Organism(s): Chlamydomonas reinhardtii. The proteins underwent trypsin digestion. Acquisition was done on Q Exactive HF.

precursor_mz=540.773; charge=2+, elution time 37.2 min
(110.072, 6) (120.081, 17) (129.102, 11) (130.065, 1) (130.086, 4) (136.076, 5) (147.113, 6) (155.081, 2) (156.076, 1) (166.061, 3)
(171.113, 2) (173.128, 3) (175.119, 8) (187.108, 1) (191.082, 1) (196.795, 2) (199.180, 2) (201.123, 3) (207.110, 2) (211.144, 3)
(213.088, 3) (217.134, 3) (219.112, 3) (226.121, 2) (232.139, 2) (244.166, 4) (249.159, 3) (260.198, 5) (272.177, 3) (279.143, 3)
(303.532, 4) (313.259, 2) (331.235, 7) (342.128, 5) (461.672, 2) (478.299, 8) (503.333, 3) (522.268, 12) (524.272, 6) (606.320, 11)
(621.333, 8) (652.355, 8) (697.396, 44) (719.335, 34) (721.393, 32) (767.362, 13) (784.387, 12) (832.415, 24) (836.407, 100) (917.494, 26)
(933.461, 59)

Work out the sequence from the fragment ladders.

From precursor m/z 540.773 and charge 2+, the neutral mass comes to 1079.531 Da.

The y-ion series, read from the C-terminus, with a start of 19.018 (water plus a proton):
y1 147.113: +128.095 = K
y2 260.198: +113.085 = L/I
y3 331.235: +71.037 = A
y4 478.299: +147.064 = F
y6 721.393: +243.094 = a gap, perhaps D + Q, or E + N, or G + W
y7 836.407: +115.014 = D
y8 933.461: +97.054 = P
Taking the last y ion from MH+ leaves 147.08 = F

These singly charged ions give only part of the sequence: FPD<gap 243.094>FALK. L is written for L/I.

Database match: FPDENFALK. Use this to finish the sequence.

EN accounts for the 243.094 gap (calc. 243.086).
Calculated mass 1079.529 Da; observed 1079.531 Da.

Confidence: 90%
Alternatives: FPDENFIAK [5%]
Interpreted peaks (first sequence): 120.08 = imm. F, 129.10 = y1-H2O, 130.09 = y1-NH3, 147.11 = y1, 213.09 = int PD, 217.13 = a2, 219.11 = int FA, 260.20 = y2, 331.24 = y3, 342.13 = int PDE, 478.30 = y4, 721.39 = y6, 836.41 = y7, 933.46 = y8